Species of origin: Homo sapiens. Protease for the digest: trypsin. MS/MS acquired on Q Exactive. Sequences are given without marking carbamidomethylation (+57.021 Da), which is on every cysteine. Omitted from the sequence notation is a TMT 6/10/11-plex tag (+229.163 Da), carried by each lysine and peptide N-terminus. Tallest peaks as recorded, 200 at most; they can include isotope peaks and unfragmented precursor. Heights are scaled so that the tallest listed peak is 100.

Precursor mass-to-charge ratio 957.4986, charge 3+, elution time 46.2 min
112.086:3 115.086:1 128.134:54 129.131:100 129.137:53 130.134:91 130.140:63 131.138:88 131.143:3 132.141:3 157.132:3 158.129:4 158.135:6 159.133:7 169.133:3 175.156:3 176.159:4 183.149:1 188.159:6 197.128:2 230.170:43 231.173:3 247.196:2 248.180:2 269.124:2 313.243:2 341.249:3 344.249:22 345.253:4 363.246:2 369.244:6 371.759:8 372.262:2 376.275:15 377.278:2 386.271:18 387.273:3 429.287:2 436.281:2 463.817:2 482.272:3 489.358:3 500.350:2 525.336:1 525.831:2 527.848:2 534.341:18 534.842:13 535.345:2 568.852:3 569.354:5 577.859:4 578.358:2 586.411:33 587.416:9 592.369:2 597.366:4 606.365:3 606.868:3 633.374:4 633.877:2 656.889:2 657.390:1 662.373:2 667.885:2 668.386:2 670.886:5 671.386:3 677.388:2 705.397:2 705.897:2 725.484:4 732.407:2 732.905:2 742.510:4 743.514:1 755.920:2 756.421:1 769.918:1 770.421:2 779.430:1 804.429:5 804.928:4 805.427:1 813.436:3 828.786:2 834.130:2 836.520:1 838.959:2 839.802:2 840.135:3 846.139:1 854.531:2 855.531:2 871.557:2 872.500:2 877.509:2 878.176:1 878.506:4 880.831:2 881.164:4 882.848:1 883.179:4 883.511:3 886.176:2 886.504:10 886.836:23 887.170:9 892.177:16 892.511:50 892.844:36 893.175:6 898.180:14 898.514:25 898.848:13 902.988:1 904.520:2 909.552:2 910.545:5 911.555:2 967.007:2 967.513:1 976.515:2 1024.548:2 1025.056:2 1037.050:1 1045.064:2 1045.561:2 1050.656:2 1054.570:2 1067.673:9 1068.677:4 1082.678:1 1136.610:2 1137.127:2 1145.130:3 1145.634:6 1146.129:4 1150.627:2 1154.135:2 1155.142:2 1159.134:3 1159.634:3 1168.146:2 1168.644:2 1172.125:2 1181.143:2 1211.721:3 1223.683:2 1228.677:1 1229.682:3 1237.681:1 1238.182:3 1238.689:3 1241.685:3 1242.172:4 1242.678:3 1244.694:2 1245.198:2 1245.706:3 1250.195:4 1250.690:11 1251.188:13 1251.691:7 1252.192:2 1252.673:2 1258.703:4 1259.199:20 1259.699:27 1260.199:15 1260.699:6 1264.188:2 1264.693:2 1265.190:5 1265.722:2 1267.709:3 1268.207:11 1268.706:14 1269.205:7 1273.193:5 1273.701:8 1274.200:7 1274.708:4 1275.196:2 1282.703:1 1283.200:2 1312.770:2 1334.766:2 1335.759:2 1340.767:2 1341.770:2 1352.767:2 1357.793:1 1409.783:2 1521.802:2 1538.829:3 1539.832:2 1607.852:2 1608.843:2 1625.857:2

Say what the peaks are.
y1 376.275, y2 489.358, y3 586.411, y4 742.510, y4++ 371.759, y5 871.557, y5++ 436.281, y7 1067.673, y7++ 534.341, b1 386.271, b3 597.366, b5 1082.678, b6 1211.721, b6++ 606.365, b7 1340.767, b7++ 670.886, y4-NH3 725.484, y4-NH3++ 363.246, y5-NH3 854.531, y7-NH3 1050.656, y7-H2O++ 525.336, y7-NH3++ 525.831, y8-H3PO4++ 568.852, y9-H3PO4++ 633.374, b7-NH3++ 662.373, b8-H3PO4 1409.783, b8-H3PO4++ 705.397, b9-H3PO4 1538.829, b9-H3PO4++ 769.918, a7 1312.770, internal PVER 482.272, Imm-R-NH3 112.086, cleaved tag 230.170, reporter 128.134, reporter 129.131, reporter 129.137, reporter 130.134, reporter 130.140, reporter 131.138, reporter 131.143, reporter isotope 132.141, cleaved tag isotope 231.173, y4++ isotope 372.262, y1 isotope 377.278, b1 isotope 387.273, y7++ isotope 534.842, y7++ 2nd isotope 535.345, y3 isotope 587.416, b6++ isotope 606.868, y9-H3PO4++ isotope 633.877, b7++ isotope 671.386, b8-H3PO4++ isotope 705.897, y4 isotope 743.514, b9-H3PO4++ isotope 770.421, y5-NH3 isotope 855.531, y7 isotope 1068.677, b7 isotope 1341.770, b9-H3PO4 isotope 1539.832

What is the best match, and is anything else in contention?
RPNKQEES[+79.9663]ES[+79.9663]PVERPLK (99%)